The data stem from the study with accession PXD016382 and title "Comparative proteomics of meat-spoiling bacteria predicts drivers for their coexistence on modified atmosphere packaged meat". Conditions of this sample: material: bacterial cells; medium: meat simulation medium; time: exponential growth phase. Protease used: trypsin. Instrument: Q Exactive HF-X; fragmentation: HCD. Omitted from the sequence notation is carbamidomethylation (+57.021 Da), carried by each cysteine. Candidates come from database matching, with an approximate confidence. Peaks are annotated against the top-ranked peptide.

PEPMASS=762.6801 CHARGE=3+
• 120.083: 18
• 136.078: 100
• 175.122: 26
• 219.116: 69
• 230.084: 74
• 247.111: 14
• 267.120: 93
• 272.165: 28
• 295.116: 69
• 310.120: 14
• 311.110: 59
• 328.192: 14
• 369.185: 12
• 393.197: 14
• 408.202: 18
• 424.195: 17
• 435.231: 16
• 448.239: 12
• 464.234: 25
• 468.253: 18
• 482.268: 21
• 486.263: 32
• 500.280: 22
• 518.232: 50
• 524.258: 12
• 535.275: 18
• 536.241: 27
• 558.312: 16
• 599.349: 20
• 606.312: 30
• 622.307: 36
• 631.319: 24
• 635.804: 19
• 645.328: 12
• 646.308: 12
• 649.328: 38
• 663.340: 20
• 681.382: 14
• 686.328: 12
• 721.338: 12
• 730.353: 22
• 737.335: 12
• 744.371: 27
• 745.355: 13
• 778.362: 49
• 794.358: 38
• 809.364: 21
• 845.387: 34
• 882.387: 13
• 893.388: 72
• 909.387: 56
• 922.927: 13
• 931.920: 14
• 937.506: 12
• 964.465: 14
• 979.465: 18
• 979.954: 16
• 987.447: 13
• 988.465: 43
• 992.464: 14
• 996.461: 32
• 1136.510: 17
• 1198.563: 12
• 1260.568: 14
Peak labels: y1 +R at 175.122, y3 +AM[+15.9949] at 393.197, y4 +A at 464.234, y5 +A at 535.275, y6 +S at 622.307, y7 +D at 737.335, y8 +G at 794.358, y9 +D at 909.387, y20++ at 996.461, b2 +YM at 295.116, b3 +L at 408.202, b9 at 987.447, y9-CH4SO at 845.387, y20-CH4SO++ at 964.465, b12-H2O at 1260.568, a2 at 267.120, int DGH at 310.120, int LVD at 328.192, imm(F) at 120.083, imm(Y) at 136.078
Likeliest peptide: YMLVDGHGNFGSVDGDSAAAM[+15.9949]R
Estimated confidence: 80%
Alternatives: YM[+15.9949]LVDGHGNFGSVDGDSAAAMR - 20%
Localization is not certain.
Precursor neutral mass: 2285.018 Da